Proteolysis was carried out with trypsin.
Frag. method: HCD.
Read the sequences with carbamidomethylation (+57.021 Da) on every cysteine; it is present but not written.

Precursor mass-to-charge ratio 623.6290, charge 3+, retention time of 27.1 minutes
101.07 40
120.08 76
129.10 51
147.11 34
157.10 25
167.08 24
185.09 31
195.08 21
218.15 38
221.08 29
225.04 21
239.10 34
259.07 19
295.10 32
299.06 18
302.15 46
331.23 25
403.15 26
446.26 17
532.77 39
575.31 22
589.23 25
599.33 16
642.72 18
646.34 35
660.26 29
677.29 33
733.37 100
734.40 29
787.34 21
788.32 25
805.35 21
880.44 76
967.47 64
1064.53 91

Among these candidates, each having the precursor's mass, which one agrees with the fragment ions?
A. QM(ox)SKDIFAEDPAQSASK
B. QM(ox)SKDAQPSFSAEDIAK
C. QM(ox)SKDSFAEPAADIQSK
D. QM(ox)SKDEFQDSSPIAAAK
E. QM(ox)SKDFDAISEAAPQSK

The answer is B, QM(ox)SKDAQPSFSAEDIAK. Matching the b and y ions to the spectrum gives 1 for A, 13 for B, 1 for C, 2 for D and 1 for E.

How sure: 0.99
Peak annotations:
y7: 733.37
y10: 1064.53
y8: 880.44
immonium F: 120.08
y9: 967.47
y1-H2O: 129.10
a1: 101.07
y10++: 532.77
y2: 218.15
y6: 646.34
y1: 147.11
b6: 677.29
int. PS: 185.09
b6-NH3: 660.26
int. SAED: 403.15
int. PS-CO: 157.10
b7-NH3: 788.32
y3: 331.23
b5-NH3: 589.23
int. PS-H2O: 167.08
y5: 575.31
b7: 805.35
b7-H2O: 787.34
b2-NH3: 259.07
y4: 446.26